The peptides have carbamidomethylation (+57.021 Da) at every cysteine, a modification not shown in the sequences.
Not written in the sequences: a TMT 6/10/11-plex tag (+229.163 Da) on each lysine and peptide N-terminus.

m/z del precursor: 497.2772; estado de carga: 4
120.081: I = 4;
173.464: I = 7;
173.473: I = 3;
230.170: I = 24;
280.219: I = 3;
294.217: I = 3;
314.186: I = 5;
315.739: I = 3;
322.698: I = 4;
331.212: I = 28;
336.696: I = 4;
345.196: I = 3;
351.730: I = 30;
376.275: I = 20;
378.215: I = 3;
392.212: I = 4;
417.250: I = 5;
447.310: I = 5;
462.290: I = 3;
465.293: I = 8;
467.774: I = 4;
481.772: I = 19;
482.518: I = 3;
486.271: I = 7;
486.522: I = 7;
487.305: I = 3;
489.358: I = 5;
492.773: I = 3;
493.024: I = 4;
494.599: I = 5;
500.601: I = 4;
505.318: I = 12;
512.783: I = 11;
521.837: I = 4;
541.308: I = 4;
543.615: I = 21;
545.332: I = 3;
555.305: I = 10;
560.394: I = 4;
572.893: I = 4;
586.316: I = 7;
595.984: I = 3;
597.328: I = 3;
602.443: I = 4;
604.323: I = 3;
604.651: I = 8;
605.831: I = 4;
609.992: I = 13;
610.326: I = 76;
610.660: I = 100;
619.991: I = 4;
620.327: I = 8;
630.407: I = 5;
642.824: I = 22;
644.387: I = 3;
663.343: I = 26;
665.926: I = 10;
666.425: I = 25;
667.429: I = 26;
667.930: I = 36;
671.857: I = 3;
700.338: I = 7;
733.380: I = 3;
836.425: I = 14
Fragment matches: 376.275 -> y1; 505.318 -> y2; 331.212 -> y3++; 512.783 -> y6++; 642.824 -> y8++; 700.338 -> y9++; 294.217 -> b1++; 351.730 -> b2++; 417.250 -> b3++; 481.772 -> b4++; 555.305 -> b5++; 605.831 -> b6++; 663.343 -> b7++; 494.599 -> b8+++; 487.305 -> y2-H2O; 644.387 -> y3-NH3; 322.698 -> y3-NH3++; 492.773 -> precursor-H2O++++; 493.024 -> precursor-NH3++++; 120.081 -> immonium F; 230.170 -> cleaved tag
Putative IDs:
1) KDMEFTDREK	0.99
Elemental formula: C78[13C]12H147N18[15N]3O26S
Precursor error: -3.2 ppm
Share of listed intensity explained: 34%
Bonds covered: 9 of 9
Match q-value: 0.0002
Organism: Chaetomium thermophilum
Observed mass: 1985.080 Da

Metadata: Organism of origin: Thermochaetoides thermophila. Conditions of this sample: strain: CGMCC 3.17990; material: mycelium; medium: CCM medium; time: 3 days growth; temperature: 30, 50 and 55 °C mixed in one TMT set; fraction: 14. Proteolysis was carried out with trypsin. Instrument: Q Exactive Plus; fragmentation: HCD.